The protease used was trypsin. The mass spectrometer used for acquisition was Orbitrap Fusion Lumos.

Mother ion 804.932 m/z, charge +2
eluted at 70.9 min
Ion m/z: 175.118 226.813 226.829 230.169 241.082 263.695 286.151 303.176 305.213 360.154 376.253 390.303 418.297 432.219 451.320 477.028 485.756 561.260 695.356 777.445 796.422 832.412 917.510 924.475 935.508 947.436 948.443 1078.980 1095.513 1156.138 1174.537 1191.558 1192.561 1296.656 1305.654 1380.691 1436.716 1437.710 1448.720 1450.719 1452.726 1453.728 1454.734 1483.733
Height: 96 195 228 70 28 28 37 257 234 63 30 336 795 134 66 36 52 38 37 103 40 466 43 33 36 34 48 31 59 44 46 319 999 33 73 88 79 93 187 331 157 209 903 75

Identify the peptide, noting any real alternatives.
- (tmtpro)-LPFDASIEEQR | 0.99

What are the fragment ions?
418.297	b1
832.412	y7
390.303	a1
1191.558	y10
303.176	y2
305.213	intact tag
432.219	y3
777.445	b4
175.118	y1
360.154	internal-PFD
1174.537	y10-NH3
917.510	b6-H2O
796.422	parent-NH3²⁺
561.260	y4
286.151	y2-NH3
935.508	b6
947.436	y8